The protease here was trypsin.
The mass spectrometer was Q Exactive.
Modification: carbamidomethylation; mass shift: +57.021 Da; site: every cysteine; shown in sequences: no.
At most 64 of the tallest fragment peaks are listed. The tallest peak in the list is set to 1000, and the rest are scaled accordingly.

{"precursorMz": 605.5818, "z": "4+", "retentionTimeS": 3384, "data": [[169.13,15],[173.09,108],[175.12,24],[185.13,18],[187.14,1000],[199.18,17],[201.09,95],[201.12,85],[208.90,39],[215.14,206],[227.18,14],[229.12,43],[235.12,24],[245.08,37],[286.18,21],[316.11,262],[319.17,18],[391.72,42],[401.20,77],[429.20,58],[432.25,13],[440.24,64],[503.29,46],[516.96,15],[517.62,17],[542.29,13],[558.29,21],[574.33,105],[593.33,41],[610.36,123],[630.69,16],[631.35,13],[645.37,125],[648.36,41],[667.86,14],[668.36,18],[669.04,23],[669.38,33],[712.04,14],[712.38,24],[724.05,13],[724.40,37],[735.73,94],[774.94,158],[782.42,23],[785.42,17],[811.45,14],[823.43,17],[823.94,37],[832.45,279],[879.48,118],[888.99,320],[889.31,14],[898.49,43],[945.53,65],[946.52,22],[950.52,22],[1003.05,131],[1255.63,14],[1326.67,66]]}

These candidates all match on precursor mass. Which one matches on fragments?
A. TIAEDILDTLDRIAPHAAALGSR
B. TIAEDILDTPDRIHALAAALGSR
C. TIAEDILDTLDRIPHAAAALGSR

The answer is A.

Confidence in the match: 99%
Fragment assignments: 173.09 = AE-CO internal | 175.12 = y1+ | 185.13 = IA internal | 187.14 = a2+ | 199.18 = IL-CO internal | 201.09 = AE internal | 201.12 = DI-CO internal | 215.14 = b2+ | 227.18 = IL internal | 229.12 = DI internal | 235.12 = PH internal | 245.08 = ED internal | 286.18 = b3+ | 316.11 = AED internal | 319.17 = y3+ | 391.72 = y8++ | 429.20 = IAED internal | 432.25 = y4+ | 440.24 = y9++ | 503.29 = y5+ | 516.96 = y15+++ | 574.33 = y6+ | 610.36 = y12++ | 630.69 = y18+++ | 645.37 = y7+ | 667.86 = y13++ | 668.36 = y13++ isotope | 669.04 = y19+++ | 712.04 = y20+++ | 712.38 = y20+++ isotope | 724.40 = y14++ | 735.73 = y21+++ | 774.94 = y15++ | 782.42 = y8+ | 823.43 = y16-H2O++ | 823.94 = y16-NH3++ | 832.45 = y16++ | 879.48 = y9+ | 888.99 = y17++ | 945.53 = y18++ | 950.52 = y10+ | 1003.05 = y19++